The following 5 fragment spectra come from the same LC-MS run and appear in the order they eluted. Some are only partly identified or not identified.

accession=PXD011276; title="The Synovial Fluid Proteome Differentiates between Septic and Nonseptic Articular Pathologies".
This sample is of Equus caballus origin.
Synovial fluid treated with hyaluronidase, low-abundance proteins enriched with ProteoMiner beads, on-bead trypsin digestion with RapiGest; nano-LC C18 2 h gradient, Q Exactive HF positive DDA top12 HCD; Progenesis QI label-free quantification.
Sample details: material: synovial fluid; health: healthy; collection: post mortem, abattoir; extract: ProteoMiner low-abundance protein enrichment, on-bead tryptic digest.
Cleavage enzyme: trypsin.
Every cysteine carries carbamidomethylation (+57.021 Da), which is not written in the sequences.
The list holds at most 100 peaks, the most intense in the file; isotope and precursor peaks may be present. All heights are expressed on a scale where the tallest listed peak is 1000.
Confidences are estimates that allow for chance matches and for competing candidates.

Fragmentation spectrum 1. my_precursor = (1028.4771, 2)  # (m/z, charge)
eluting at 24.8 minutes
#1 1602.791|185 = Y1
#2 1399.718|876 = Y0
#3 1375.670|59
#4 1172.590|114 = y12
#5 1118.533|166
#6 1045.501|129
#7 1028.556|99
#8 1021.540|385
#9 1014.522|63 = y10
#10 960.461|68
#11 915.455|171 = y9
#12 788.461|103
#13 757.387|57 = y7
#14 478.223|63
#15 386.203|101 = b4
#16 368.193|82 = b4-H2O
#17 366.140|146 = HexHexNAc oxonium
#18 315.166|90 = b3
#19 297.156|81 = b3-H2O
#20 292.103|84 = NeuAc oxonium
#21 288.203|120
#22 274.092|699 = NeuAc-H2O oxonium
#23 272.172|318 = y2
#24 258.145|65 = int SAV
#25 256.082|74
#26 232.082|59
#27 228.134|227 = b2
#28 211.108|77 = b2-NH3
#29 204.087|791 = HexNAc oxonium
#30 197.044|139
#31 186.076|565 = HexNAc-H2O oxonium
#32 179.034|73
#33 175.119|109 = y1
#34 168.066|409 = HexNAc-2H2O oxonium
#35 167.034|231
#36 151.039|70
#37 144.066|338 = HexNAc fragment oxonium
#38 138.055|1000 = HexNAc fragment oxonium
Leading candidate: VQSAVGTGPTTEPR with O-linked sugar of composition HexNAc1Hex1NeuAc1 (+656.228 Da) (unlocalised), good, 90%

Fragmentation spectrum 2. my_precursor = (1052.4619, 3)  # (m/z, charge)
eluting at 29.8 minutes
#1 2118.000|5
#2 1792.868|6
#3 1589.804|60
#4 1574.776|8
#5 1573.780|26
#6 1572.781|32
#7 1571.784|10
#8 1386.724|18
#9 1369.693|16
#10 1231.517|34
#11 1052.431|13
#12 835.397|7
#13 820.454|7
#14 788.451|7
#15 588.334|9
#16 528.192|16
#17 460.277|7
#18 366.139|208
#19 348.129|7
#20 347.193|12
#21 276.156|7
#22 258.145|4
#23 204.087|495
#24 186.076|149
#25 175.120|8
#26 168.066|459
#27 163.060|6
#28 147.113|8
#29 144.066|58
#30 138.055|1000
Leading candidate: unknown

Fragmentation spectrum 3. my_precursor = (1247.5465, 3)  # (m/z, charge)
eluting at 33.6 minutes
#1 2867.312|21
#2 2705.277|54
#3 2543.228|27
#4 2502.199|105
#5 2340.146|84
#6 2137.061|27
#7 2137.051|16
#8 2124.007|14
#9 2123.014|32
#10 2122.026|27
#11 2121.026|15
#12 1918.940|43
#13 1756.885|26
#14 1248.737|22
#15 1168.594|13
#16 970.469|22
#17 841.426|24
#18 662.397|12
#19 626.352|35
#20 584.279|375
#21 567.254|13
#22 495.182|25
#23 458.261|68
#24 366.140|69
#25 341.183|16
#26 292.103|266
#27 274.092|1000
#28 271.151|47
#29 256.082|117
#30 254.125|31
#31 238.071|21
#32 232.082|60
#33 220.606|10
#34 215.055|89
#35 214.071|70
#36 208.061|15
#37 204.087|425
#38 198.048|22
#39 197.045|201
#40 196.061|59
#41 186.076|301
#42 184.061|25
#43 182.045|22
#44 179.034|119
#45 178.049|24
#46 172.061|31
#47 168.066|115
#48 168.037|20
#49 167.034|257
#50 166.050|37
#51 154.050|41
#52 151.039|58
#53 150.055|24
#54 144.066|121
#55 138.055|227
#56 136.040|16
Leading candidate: none found

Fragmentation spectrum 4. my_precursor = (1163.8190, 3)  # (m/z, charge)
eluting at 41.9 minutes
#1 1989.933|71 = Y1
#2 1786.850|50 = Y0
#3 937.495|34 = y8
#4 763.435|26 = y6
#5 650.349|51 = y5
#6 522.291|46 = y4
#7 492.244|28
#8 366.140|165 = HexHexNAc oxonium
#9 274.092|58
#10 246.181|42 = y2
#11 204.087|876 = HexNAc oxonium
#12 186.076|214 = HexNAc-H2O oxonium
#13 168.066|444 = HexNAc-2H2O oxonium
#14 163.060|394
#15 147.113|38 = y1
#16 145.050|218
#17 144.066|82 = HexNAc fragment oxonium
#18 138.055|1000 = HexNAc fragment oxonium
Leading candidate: FSDGLESN[Glycan:HexNAc2Hex8]SSIQFEVK, good, 90%

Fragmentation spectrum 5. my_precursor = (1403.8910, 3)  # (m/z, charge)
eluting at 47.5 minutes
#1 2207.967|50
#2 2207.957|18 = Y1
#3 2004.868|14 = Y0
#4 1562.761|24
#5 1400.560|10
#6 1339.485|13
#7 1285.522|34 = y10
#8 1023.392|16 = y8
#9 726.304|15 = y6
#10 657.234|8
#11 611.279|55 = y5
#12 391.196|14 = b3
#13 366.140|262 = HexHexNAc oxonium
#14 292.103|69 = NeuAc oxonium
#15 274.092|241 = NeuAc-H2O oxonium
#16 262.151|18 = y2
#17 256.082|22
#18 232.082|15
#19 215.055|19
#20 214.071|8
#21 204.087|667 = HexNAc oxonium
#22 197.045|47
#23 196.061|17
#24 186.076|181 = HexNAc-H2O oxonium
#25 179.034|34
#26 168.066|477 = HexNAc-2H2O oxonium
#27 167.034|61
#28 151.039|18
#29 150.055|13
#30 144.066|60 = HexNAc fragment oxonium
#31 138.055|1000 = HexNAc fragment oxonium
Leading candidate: LN[Glycan:HexNAc4Hex5NeuAc2]YTLDYVCHDGYESR, good, 90%